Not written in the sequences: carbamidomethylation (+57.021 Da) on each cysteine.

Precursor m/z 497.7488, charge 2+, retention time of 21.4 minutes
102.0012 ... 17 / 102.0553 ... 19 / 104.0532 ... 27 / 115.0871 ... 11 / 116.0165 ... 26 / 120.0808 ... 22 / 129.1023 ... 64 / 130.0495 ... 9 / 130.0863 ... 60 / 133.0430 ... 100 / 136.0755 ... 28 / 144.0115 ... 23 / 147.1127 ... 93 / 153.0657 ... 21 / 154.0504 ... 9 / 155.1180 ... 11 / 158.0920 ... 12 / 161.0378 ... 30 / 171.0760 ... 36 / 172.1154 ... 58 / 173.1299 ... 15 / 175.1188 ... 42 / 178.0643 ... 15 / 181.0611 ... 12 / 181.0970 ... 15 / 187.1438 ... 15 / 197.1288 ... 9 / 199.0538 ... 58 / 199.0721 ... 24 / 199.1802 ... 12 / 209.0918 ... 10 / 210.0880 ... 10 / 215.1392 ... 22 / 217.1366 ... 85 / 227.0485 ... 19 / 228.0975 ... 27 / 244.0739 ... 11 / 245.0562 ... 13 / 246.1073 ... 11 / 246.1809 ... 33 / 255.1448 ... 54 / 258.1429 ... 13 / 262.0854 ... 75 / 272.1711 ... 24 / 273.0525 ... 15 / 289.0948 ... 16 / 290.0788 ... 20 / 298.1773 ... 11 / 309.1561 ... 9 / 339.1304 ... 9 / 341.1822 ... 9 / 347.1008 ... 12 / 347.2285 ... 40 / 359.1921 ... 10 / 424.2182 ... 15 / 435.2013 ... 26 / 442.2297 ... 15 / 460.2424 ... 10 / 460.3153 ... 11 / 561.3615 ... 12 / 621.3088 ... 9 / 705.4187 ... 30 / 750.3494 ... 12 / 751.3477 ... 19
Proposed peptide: CEGSTLTVK (0.99)
Elemental formula: C40H71N11O16S; Calculated monoisotopic mass: 993.4801 Da; Error: +3.0 ppm; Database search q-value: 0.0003; Source protein: Adenylyl cyclase-associated protein (capt, Q9VPX6); Residues: 664-672; Taxon: Drosophila melanogaster; Precursor neutral mass: 993.483 Da; Order not shown by the fragments: C1-E2
Labelled peaks:
102.0012 ... 17 n/a / 102.0553 ... 19 immonium E / 104.0532 ... 27 n/a / 115.0871 ... 11 n/a / 116.0165 ... 26 n/a / 120.0808 ... 22 n/a / 129.1023 ... 64 y1-H2O / 130.0495 ... 9 n/a / 130.0863 ... 60 y1-NH3 / 133.0430 ... 100 a1 / 136.0755 ... 28 n/a / 144.0115 ... 23 n/a / 147.1127 ... 93 y1 / 153.0657 ... 21 n/a / 154.0504 ... 9 n/a / 155.1180 ... 11 n/a / 158.0920 ... 12 n/a / 161.0378 ... 30 n/a / 171.0760 ... 36 n/a / 172.1154 ... 58 n/a / 173.1299 ... 15 n/a / 175.1188 ... 42 n/a / 178.0643 ... 15 n/a / 181.0611 ... 12 n/a / 181.0970 ... 15 n/a / 187.1438 ... 15 n/a / 197.1288 ... 9 n/a / 199.0538 ... 58 n/a / 199.0721 ... 24 n/a / 199.1802 ... 12 n/a / 209.0918 ... 10 n/a / 210.0880 ... 10 n/a / 215.1392 ... 22 n/a / 217.1366 ... 85 n/a / 227.0485 ... 19 n/a / 228.0975 ... 27 int. GST-H2O / 244.0739 ... 11 n/a / 245.0562 ... 13 n/a / 246.1073 ... 11 int. GST / 246.1809 ... 33 y2 / 255.1448 ... 54 n/a / 258.1429 ... 13 n/a / 262.0854 ... 75 a2 / 272.1711 ... 24 n/a / 273.0525 ... 15 n/a / 289.0948 ... 16 n/a / 290.0788 ... 20 b2 / 298.1773 ... 11 n/a / 309.1561 ... 9 n/a / 339.1304 ... 9 n/a / 341.1822 ... 9 n/a / 347.1008 ... 12 b3 / 347.2285 ... 40 y3 / 359.1921 ... 10 int. GSTL / 424.2182 ... 15 n/a / 435.2013 ... 26 n/a / 442.2297 ... 15 n/a / 460.2424 ... 10 n/a / 460.3153 ... 11 y4 / 561.3615 ... 12 y5 / 621.3088 ... 9 n/a / 705.4187 ... 30 y7 / 750.3494 ... 12 n/a / 751.3477 ... 19 n/a

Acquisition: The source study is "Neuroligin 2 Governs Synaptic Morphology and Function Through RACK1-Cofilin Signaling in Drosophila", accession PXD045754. The material is from Drosophila melanogaster. The sample: extract: affinity pull-down. Protein cleavage by trypsin. For these measurements the instrument was Q Exactive and fragmentation was done by HCD.